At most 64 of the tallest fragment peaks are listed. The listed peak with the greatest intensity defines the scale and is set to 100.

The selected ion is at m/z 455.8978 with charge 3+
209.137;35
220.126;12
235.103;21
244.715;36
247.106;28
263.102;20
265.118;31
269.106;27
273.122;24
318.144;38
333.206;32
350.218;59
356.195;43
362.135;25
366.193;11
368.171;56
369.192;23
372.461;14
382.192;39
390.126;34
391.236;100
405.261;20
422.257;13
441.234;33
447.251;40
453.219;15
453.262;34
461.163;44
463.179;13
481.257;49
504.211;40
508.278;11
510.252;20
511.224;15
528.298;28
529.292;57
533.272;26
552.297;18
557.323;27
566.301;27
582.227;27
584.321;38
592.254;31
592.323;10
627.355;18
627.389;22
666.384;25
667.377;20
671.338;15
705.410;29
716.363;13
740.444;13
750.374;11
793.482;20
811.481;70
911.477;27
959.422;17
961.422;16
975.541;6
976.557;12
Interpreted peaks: 391.236 y3, 528.298 y4, 627.355 y5, 740.444 y6, 811.481 y7, 552.297 y9++, 263.102 b2, 235.103 a2
Suggested sequence: FDEYALVHMIK - 0.99
PTMs: none
Molecular formula: C64H96N14O17S
Mass error: -6.1 ppm
Intensity explained: 17%
Bonds covered: 6 of 10
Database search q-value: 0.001
Source protein: Lipocalin-like (LOC113042283, A0A6P6JEW4)
Residues: 120-130
Order not fixed by the main ion series: F1-D2, E3-Y4, M9-K11

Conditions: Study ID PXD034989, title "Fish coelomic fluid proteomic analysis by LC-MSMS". Protease for the digest: trypsin. Analysis was carried out on timsTOF Pro.